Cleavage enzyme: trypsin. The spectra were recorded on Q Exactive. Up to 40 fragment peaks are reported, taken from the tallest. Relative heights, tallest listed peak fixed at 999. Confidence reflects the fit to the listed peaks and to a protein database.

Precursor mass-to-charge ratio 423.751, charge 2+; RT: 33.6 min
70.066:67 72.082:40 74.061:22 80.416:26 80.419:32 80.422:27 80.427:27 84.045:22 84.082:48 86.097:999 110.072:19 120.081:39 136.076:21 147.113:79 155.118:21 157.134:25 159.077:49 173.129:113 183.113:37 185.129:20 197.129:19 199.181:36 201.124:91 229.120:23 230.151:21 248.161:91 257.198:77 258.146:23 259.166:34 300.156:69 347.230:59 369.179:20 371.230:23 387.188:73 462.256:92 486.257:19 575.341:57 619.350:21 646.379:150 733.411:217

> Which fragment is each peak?
147.113: y1
248.161: y2
347.230: y3
462.256: y4
575.341: y5
646.379: y6
733.411: y7
201.124: b2
230.151: y2-H2O
183.113: b2-H2O
173.129: a2
157.134: internal-AI-CO
159.077: internal-SA
185.129: internal-AI
229.120: internal-ID
300.156: internal-AID
387.188: internal-SAID
72.082: immonium V
74.061: immonium T
84.082: immonium K-NH3
86.097: immonium L/I

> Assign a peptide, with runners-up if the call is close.
LSAIDVTK 99%